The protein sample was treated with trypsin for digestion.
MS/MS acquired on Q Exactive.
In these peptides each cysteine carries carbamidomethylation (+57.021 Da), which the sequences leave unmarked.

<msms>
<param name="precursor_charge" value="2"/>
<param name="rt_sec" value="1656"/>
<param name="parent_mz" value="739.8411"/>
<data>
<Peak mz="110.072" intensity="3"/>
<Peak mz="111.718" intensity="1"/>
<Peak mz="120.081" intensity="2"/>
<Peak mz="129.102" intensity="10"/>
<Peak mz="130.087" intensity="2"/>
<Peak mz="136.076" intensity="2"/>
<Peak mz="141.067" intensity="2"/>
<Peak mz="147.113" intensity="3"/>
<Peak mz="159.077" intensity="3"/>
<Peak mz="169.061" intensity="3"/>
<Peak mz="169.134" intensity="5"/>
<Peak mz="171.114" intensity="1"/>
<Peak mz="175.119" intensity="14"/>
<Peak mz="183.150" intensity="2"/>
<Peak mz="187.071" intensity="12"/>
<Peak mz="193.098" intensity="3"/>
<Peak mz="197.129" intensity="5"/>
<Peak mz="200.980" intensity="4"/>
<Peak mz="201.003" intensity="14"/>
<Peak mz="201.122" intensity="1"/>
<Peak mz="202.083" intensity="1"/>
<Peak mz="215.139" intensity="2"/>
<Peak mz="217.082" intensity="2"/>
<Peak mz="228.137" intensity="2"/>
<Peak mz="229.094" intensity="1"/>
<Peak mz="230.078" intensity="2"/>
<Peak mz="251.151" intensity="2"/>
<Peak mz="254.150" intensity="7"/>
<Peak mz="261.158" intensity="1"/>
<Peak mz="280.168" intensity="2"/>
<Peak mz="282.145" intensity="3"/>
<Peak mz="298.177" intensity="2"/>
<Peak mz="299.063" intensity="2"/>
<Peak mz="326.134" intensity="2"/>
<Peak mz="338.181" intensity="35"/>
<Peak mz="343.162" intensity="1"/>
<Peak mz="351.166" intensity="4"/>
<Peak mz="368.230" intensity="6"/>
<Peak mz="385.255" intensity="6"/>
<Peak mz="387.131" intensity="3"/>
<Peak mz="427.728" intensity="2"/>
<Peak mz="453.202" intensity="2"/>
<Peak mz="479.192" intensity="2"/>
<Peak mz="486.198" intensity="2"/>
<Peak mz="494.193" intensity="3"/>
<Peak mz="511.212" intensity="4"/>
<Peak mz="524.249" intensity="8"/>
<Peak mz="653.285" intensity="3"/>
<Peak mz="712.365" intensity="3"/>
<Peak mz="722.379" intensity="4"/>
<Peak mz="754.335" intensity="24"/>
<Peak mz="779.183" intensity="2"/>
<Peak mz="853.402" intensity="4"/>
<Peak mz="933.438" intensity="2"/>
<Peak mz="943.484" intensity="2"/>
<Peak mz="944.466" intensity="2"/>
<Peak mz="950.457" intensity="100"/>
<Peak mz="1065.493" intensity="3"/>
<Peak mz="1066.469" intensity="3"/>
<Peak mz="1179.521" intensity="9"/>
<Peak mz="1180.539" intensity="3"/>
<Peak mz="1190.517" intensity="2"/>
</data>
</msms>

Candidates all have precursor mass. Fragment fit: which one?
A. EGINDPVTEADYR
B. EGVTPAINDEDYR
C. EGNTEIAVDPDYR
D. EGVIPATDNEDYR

Choice A (EGINDPVTEADYR). Compare the matched b and y ions: 11 for A, 4 for B, 4 for C and 4 for D.

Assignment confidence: secure
Labelled peaks: imm Y = 136.076, a2 = 159.077, b2-H2O = 169.061, internal PV-CO = 169.134, internal GI = 171.114, y1 = 175.119, b2 = 187.071, internal PV = 197.129, internal VT = 201.122, internal ND-CO = 202.083, internal ND = 230.078, b3-H2O = 282.145, internal PVT = 298.177, y2 = 338.181, internal IND = 343.162, y3 = 453.202, b5-H2O = 511.212, y4 = 524.249, y5 = 653.285, y6 = 754.335, y7 = 853.402, y8-NH3 = 933.438, y8 = 950.457, y9 = 1065.493, y10 = 1179.521